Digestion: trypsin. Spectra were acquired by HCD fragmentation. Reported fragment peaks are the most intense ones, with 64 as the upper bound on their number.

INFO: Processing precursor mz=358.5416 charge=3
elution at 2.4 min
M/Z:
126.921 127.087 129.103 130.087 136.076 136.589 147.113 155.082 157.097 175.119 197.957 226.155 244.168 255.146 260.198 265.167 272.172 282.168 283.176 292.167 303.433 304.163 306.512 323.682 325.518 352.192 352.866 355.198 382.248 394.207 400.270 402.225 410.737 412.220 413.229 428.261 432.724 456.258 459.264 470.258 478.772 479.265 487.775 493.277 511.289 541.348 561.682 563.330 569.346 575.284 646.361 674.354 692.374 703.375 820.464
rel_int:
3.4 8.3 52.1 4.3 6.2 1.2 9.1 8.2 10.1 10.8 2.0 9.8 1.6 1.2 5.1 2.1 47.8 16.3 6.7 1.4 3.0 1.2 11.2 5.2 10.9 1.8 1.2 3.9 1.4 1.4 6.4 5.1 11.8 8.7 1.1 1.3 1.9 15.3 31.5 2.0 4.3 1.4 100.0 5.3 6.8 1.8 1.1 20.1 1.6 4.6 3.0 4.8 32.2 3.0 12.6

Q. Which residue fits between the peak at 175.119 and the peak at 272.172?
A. The gap comes to 97.053. The residue that fits is proline (P), residue mass 97.053.

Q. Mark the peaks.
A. 127.087 int(GP-CO), 129.103 a2+, 136.076 immonium Y, 136.589 y2++, 155.082 int(GP), 157.097 b2+, 175.119 y1+, 226.155 a3+, 255.146 y2-NH3+, 272.172 y2+, 282.168 y4++, 283.176 int(GPK), 292.167 int(YK), 306.512 y7+++, 325.518 y8+++, 352.866 precursor-NH3+++, 355.198 int(PKE), 382.248 b4+, 400.270 y3+, 402.225 y6-NH3++, 410.737 y6++, 412.220 int(GPKE), 459.264 y7++, 478.772 y8-H2O++, 479.265 y8-NH3++, 487.775 y8++, 493.277 b5-H2O+, 511.289 b5+, 563.330 y4+, 646.361 a6+, 674.354 b6+, 692.374 y5+, 820.464 y6+

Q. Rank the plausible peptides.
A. VGPKEYKPR
How sure: 0.99